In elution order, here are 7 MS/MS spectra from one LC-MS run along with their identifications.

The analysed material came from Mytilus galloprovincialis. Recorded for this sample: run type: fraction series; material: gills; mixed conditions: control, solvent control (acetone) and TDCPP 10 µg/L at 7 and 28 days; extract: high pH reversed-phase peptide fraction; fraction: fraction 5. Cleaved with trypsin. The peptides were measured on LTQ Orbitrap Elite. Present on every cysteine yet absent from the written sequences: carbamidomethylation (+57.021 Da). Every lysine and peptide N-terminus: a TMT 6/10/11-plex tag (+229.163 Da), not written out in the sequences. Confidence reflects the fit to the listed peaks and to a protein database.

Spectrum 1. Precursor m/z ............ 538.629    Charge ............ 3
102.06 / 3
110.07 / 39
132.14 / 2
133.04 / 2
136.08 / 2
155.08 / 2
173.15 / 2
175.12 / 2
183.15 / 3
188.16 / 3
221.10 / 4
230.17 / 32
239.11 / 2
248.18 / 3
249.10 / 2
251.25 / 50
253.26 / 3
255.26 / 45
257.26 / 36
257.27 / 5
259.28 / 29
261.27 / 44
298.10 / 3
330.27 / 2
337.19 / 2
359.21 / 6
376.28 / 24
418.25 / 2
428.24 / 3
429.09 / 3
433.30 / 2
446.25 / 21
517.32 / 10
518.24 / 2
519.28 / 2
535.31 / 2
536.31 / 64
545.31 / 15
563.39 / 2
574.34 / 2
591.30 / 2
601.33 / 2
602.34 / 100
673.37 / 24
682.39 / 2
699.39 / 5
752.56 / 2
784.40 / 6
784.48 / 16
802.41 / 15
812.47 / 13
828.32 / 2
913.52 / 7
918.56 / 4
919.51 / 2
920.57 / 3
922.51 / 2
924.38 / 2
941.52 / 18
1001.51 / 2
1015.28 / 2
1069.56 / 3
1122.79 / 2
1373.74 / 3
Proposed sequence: ESVGPIEHCK
Probability: 0.99
Marked peaks: 376.28 = y1 | 536.31 = y2 | 673.37 = y3 | 337.19 = y3++ | 802.41 = y4 | 1069.56 = y7 | 359.21 = b1 | 446.25 = b2 | 545.31 = b3 | 602.34 = b4 | 699.39 = b5 | 812.47 = b6 | 941.52 = b7 | 519.28 = y2-NH3 | 784.40 = y4-H2O | 428.24 = b2-H2O | 418.25 = a2 | 517.32 = a3 | 574.34 = a4 | 784.48 = a6 | 913.52 = a7 | 155.08 = internal GP | 298.10 = internal HC | 102.06 = imm. E | 110.07 = imm. H | 133.04 = imm. C(cam) | 230.17 = intact tag

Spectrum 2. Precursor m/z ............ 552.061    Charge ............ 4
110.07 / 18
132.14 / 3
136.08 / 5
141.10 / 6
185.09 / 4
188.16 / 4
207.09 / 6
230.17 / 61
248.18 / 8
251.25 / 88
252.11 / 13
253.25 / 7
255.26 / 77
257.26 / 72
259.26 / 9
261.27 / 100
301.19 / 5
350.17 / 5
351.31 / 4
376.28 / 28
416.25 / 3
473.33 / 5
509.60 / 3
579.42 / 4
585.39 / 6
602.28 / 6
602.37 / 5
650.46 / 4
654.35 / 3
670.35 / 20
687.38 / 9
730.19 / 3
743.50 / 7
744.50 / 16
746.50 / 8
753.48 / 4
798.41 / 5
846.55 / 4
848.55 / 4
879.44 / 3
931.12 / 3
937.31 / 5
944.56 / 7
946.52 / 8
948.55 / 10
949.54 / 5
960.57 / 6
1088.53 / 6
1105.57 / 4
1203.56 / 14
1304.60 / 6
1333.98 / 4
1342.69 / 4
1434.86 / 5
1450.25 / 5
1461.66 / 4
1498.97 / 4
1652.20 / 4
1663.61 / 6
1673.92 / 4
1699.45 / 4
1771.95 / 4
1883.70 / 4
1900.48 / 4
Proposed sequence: RWDQSADDTPAKK
Probability: 0.90
Marked peaks: 376.28 = y1 | 687.38 = b3 | 1088.53 = b7 | 1203.56 = b8 | 602.28 = b8++ | 1304.60 = b9 | 670.35 = b3-NH3 | 798.41 = b4-NH3 | 230.17 = intact tag

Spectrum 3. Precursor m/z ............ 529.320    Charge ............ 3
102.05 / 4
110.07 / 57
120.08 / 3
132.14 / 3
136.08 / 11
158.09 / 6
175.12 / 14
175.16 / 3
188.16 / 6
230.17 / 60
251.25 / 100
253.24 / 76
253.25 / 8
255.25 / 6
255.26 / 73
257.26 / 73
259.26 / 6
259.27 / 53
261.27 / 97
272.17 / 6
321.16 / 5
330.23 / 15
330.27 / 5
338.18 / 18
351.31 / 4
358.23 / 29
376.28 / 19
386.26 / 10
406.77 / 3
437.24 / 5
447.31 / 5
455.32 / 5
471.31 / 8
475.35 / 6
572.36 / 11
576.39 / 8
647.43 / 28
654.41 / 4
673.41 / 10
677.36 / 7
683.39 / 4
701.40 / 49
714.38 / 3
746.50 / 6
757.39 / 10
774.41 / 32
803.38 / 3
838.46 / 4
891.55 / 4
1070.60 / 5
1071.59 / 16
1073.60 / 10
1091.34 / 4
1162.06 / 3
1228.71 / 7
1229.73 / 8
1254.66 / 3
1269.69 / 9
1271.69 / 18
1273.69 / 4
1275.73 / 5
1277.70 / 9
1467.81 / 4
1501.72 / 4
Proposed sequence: QPKPPIEYR
Probability: 0.90
Marked peaks: 175.12 = y1 | 338.18 = y2 | 677.36 = y5 | 774.41 = y6 | 358.23 = b1 | 406.77 = b3++ | 158.09 = y1-NH3 | 321.16 = y2-NH3 | 757.39 = y6-NH3 | 330.23 = a1 | 102.05 = imm. E | 136.08 = imm. Y | 230.17 = intact tag

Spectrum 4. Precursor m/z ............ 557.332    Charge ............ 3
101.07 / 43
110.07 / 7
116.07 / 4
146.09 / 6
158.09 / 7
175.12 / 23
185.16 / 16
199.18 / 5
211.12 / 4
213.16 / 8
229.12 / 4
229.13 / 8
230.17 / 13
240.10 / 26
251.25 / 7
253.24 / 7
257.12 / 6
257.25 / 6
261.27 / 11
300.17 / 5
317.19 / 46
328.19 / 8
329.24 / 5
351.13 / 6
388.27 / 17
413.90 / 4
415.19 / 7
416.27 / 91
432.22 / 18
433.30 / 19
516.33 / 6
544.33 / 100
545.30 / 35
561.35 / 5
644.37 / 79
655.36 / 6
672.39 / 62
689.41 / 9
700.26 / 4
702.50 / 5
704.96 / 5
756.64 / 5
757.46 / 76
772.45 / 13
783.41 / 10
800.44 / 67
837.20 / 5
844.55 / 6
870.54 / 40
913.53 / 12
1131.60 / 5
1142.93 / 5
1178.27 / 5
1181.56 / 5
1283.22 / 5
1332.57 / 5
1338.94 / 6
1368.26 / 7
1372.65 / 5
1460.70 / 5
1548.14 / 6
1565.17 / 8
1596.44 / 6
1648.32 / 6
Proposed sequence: SVQQQLLVLDAAR
Probability: 0.99
Marked peaks: 175.12 = y1 | 317.19 = y3 | 432.22 = y4 | 545.30 = y5 | 644.37 = y6 | 757.46 = y7 | 870.54 = y8 | 416.27 = b2 | 544.33 = b3 | 672.39 = b4 | 800.44 = b5 | 913.53 = b6 | 158.09 = y1-NH3 | 229.13 = y2-NH3 | 300.17 = y3-NH3 | 415.19 = y4-NH3 | 655.36 = b4-NH3 | 783.41 = b5-NH3 | 388.27 = a2 | 516.33 = a3 | 772.45 = a5 | 185.16 = internal LV-CO | 213.16 = internal LV | 229.12 = internal LD | 257.12 = internal QQ | 328.19 = internal VLD | 101.07 = imm. Q | 230.17 = intact tag

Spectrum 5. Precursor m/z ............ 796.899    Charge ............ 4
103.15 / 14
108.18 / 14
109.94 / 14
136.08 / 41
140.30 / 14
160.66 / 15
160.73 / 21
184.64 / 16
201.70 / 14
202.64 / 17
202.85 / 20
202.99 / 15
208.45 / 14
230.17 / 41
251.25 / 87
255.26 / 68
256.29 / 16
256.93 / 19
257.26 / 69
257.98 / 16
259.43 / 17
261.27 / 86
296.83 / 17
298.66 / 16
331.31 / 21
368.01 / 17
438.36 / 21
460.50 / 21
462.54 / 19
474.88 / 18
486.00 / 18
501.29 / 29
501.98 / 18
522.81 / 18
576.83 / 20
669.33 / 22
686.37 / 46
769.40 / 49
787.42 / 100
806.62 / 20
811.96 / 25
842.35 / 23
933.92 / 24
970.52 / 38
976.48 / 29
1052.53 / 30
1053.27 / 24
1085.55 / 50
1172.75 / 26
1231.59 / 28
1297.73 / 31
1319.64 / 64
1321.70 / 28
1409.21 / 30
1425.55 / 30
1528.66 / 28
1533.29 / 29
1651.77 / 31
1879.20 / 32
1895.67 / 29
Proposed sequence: VGDGQTYTVQNSVWTPHDGLYTCK
Probability: 0.90
Marked peaks: 970.52 = y6 | 1085.55 = y7 | 1319.64 = y9 | 501.29 = b3 | 686.37 = b5 | 787.42 = b6 | 669.33 = b5-NH3 | 769.40 = b6-H2O | 136.08 = imm. Y | 230.17 = intact tag

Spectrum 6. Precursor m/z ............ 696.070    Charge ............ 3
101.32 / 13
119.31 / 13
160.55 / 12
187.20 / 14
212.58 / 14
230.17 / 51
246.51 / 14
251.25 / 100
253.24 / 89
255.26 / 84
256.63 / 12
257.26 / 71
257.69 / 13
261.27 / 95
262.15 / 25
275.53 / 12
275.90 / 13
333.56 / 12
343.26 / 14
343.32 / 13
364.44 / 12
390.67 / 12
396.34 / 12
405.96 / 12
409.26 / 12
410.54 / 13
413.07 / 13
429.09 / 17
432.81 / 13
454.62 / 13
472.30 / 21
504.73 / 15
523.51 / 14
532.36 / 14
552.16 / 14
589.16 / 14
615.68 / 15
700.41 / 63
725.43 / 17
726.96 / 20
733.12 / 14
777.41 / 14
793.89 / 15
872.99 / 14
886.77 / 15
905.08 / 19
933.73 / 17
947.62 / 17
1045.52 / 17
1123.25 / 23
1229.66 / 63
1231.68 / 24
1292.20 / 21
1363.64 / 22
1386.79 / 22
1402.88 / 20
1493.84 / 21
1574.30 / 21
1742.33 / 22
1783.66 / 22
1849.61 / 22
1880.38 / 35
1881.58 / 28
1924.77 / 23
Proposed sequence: LELDPLKEWLESR
Probability: 0.90
Marked peaks: 262.15 = y2 | 343.26 = b1 | 472.30 = b2 | 700.41 = b4 | 230.17 = intact tag

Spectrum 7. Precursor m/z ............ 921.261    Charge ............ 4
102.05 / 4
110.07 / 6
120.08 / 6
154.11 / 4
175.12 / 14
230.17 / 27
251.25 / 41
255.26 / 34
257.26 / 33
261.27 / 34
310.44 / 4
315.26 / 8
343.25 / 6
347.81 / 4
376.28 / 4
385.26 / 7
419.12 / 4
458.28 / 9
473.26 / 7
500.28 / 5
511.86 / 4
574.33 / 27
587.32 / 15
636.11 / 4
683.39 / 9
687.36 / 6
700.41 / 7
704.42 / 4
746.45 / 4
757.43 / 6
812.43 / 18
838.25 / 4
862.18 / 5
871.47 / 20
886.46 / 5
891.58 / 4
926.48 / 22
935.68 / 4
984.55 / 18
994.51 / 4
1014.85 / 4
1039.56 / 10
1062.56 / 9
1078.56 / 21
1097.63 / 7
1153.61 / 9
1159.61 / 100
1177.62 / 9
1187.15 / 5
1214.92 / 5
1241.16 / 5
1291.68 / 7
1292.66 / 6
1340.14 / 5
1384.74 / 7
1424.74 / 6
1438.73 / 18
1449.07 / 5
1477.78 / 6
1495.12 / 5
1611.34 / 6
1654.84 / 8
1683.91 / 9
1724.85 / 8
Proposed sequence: IDEIGNILKDDGVAVENIRPPYLDSQAIR
Probability: 0.90
Marked peaks: 175.12 = y1 | 574.33 = y5 | 1062.56 = y9 | 1159.61 = y10 | 343.25 = b1 | 458.28 = b2 | 587.32 = b3 | 700.41 = b4 | 757.43 = b5 | 871.47 = b6 | 984.55 = b7 | 1097.63 = b8 | 1654.84 = y14-NH3 | 315.26 = a1 | 102.05 = imm. E | 230.17 = intact tag